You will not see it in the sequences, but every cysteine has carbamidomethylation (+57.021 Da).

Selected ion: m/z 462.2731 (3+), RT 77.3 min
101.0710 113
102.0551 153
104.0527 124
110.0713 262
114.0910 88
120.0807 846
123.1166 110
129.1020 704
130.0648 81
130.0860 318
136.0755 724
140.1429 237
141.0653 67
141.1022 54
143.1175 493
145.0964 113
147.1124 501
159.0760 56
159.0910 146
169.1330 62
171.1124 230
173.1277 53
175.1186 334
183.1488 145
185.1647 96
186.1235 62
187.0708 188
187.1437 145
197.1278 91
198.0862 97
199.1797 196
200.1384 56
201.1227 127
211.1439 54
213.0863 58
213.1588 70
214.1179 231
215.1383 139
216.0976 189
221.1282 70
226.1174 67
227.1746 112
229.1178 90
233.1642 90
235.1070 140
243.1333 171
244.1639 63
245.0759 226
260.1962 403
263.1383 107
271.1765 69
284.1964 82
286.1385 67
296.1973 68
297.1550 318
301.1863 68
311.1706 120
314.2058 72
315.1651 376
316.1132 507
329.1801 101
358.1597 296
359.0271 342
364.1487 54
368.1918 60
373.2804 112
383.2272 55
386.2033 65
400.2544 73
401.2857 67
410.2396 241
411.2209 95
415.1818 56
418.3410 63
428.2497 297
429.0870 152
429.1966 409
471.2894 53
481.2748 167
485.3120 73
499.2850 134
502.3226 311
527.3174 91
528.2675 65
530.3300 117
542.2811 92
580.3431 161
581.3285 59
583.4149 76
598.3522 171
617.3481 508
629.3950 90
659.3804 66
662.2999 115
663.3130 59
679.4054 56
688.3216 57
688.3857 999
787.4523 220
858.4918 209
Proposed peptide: VNTLVAVADELIK, very strong
Modifications: none
Formula: C62H109N15O20
Calculated monoisotopic mass: 1383.7973 Da
Precursor mass error: +0.1 ppm
Intensity explained: 49%
Bond coverage: 11 of 12
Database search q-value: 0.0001
Protein: Spectrin beta chain (LOC116290061, A0A6P8HCV3)
Measured neutral mass: 1383.797 Da
Stretches of unproven order: V1-N2
Annotation: y6 = 688.39, y1-H2O = 129.10, y5 = 617.35, int ADE = 316.11, y1 = 147.11, int ADEL = 429.20, y2 = 260.20, b3 = 315.17, y1-NH3 = 130.09, b3-H2O = 297.16, y4 = 502.32, b4 = 428.25, int DEL = 358.16, b4-H2O = 410.24, b2 = 214.12, y7 = 787.45, y8 = 858.49, b6 = 598.35, b6-H2O = 580.34, imm E = 102.06, y3(2+) = 187.14, int NTL-H2O = 311.17, y3 = 373.28, int NTL = 329.18, b4-NH3 = 411.22, b5 = 527.32, int LVA = 284.20, a4 = 400.25, int TLV = 314.21, int TLV-H2O = 296.20, int VAD = 286.14, a2 = 186.12, b6-NH3 = 581.33, int VADE = 415.18, b7-H2O = 679.41

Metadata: Sample species: Actinia fragacea. Sample details: material: nematocysts; extract: SDT buffer protein extract, trypsin digest. Proteolysis was carried out with trypsin. These spectra were measured on Q Exactive HF.